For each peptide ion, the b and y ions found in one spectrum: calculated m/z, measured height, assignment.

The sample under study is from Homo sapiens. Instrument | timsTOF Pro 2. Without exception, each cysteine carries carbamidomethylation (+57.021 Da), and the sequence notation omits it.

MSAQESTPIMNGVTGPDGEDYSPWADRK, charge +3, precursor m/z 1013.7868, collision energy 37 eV
418.175:69 <b4>
547.218:65 <b5>
634.250:100 <b6>
735.298:38 <b7>
796.852:76 <y14^2>
847.376:49 <y15^2>
896.910:67 <y16^2>
982.443:73 <y18^2>
1022.505:49 <y8>
1047.963:68 <y19^2>
1104.505:30 <y20^2>
1153.031:60 <y21^2>
1247.071:73 <y23^2>
1247.539:47 <b12>
1311.593:33 <y24^2>

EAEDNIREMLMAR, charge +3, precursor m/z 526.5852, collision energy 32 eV
377.197:98 <y3>
453.736:63 <y7^2>
490.281:46 <y4>
510.278:100 <y8^2>
567.300:94 <y9^2>
621.321:34 <y5>
624.813:85 <y10^2>
689.334:50 <y11^2>
724.853:81 <y12^2>
750.364:62 <y6>
1133.592:21 <y9>

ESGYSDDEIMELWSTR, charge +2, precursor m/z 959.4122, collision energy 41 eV
276.167:26 <y2>
363.199:100 <y3>
437.167:64 <b4>
524.199:16 <b5>
549.278:51 <y4>
639.226:25 <b6>
662.362:16 <y5>
754.253:28 <b7>
791.405:27 <y6>
883.295:14 <b8>
922.445:21 <y7>
996.379:10 <b9>
1035.529:12 <y8>
1127.420:9 <b10>
1164.572:8 <y9>
1256.462:20 <b11>
1279.599:16 <y10>
1369.546:12 <b12>
1481.658:7 <y12>
1555.626:12 <b13>
1644.721:16 <y13>

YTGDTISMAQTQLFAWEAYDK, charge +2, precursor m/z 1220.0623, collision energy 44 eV
496.240:68 <y4>
538.214:100 <b5>
625.283:46 <y5>
651.298:40 <b6>
811.362:90 <y6>
882.399:19 <y7>
940.408:34 <b9>
1029.468:36 <y8>
1142.552:49 <y9>
1270.610:12 <y10>

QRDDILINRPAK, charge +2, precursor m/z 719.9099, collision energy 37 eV
315.203:100 <y3>
515.221:46 <b4>
741.389:94 <b6>
924.599:81 <y8>
1124.617:67 <b9>
1154.653:36 <y10>

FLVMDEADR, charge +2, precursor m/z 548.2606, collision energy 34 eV
261.160:77 <b2>
290.146:28 <y2>
361.183:31 <y3>
490.226:61 <y4>
605.253:30 <y5>
606.296:67 <b5>
736.293:100 <y6>
835.361:69 <y7>
948.445:25 <y8>

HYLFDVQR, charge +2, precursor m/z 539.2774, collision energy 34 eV
301.130:38 <b2>
303.178:11 <y2>
402.246:64 <y3>
414.214:14 <b3>
517.273:16 <y4>
561.282:8 <b4>
664.341:39 <y5>
676.309:13 <b5>
775.377:10 <b6>
777.425:100 <y6>
903.436:10 <b7>
940.489:50 <y7>

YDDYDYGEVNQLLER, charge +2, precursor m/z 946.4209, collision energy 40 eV
279.098:57 <b2>
304.162:53 <y2>
394.124:67 <b3>
417.246:74 <y3>
530.330:33 <y4>
557.188:20 <b4>
658.388:43 <y5>
672.215:100 <b5>
772.431:54 <y6>
835.278:45 <b6>
871.500:52 <y7>
1000.542:83 <y8>
1021.342:15 <b8>
1057.564:60 <y9>
1120.411:58 <b9>
1220.627:68 <y10>
1234.453:49 <b10>
1335.654:34 <y11>
1475.596:49 <b12>
1498.717:46 <y12>
1588.680:37 <b13>
1613.744:32 <y13>

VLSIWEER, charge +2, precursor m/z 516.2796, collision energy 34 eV
300.192:35 <b3>
304.162:44 <y2>
433.204:21 <y3>
619.283:59 <y4>
732.367:8 <y5>
819.400:100 <y6>
932.484:17 <y7>

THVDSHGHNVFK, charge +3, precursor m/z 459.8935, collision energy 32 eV
294.181:45 <y2>
419.720:58 <y7^2>
453.209:59 <b4>
463.236:96 <y8^2>
507.293:50 <y4>
540.241:100 <b5>
734.322:50 <b7>
925.464:31 <y8>

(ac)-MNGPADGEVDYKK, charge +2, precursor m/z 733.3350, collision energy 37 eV
288.101:68 <b2>
513.213:45 <b5>
553.298:49 <y4>
652.366:46 <y5>
838.430:80 <y7>
913.372:100 <b9>
953.457:57 <y8>
1024.495:67 <y9>
1121.547:83 <y10>
1178.569:97 <y11>

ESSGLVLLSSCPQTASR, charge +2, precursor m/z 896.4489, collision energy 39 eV
434.236:21 <y4>
474.219:57 <b5>
573.288:46 <b6>
659.347:73 <y6>
686.372:40 <b7>
799.456:50 <b8>
819.378:39 <y7>
886.488:9 <b9>
906.410:41 <y8>
973.520:19 <b10>
993.442:52 <y9>
1106.526:100 <y10>
1133.551:25 <b11>
1219.610:87 <y11>
1318.678:61 <y12>

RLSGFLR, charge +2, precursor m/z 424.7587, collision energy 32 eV
414.246:100 <b4>
492.293:59 <y4>
561.314:55 <b5>
579.325:77 <y5>
692.409:40 <y6>

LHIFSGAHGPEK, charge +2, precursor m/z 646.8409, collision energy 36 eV
251.150:76 <b2>
364.234:98 <b3>
373.208:100 <y3>
430.230:90 <y4>
638.326:71 <y6>
695.347:71 <y7>
782.379:52 <y8>
929.448:94 <y9>
1042.532:61 <y10>
1179.591:25 <y11>